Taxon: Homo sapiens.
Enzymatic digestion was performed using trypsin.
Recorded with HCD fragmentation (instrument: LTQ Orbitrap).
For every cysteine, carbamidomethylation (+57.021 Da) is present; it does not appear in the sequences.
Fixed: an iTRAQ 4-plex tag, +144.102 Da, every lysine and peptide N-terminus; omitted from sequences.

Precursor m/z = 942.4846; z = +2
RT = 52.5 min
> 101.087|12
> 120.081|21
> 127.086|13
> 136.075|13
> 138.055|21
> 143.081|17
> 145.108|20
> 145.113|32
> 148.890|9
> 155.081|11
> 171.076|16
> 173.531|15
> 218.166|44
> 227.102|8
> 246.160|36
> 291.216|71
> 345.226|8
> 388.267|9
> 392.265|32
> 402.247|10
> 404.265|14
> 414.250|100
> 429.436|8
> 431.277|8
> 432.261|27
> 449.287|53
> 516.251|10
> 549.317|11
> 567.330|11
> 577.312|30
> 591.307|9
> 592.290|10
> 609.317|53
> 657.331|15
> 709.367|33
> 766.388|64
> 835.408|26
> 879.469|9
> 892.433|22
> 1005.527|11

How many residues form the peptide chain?
Number of residues: 15.

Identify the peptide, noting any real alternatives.
TVSYNGILGPECGTK
Est. probability: 99%

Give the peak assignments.
int GP-CO = 127.086 | imm(Y) = 136.075 | int GP = 155.081 | a1 = 218.166 | int PE = 227.102 | b1 = 246.160 | y1 = 291.216 | b2 = 345.226 | y2 = 392.265 | a3 = 404.265 | b3-H2O = 414.250 | y3-H2O = 431.277 | b3 = 432.261 | y3 = 449.287 | b4-H2O = 577.312 | y4-H2O = 591.307 | y4-NH3 = 592.290 | y4 = 609.317 | b5 = 709.367 | b6 = 766.388 | y6 = 835.408 | b7 = 879.469 | y7 = 892.433 | y8 = 1005.527

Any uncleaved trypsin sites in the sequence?
Missed cleavages: none.

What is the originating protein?
Protein-glutamine gamma-glutamyltransferase 2 (TGM2, P21980), residues 513 to 527.